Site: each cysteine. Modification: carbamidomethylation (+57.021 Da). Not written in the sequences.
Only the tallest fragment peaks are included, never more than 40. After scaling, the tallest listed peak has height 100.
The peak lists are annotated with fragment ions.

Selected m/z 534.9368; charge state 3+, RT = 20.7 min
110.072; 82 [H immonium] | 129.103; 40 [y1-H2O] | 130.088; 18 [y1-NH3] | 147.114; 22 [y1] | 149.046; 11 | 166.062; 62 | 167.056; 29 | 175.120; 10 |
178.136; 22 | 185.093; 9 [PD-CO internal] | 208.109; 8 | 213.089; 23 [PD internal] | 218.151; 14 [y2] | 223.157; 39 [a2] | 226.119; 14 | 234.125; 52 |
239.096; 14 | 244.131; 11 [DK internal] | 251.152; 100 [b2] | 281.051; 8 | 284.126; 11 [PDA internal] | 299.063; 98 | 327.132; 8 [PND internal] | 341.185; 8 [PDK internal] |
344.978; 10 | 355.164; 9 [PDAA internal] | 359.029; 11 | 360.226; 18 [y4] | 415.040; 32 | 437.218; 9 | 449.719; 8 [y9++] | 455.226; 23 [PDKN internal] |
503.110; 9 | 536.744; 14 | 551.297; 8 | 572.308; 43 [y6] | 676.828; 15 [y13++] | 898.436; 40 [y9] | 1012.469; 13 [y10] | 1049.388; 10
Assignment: LHPDKNPNDPDAAAK [firm]
Modified residues: none
Molecular formula: C68H107N21O24
Share of listed intensity explained: 56%
Cleavages seen: 7 of 14
Protein match: Djp1p (DJP1, A0A1D8PEX2)
Organism: Candida albicans
Precursor neutral mass: 1601.789 Da
Stretches of unproven order: L1-H2, P3-K5, P7-D9, P10-D11

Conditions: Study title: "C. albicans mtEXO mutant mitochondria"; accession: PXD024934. Sampled organism(s): Candida albicans. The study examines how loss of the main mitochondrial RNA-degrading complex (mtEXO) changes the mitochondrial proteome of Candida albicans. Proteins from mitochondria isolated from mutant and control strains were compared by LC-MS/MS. Recorded for this sample: material: isolated mitochondria; extract: FASP trypsin digest. Digestion protease: trypsin. Spectra were acquired by HCD fragmentation; the instrument was LTQ Orbitrap Elite.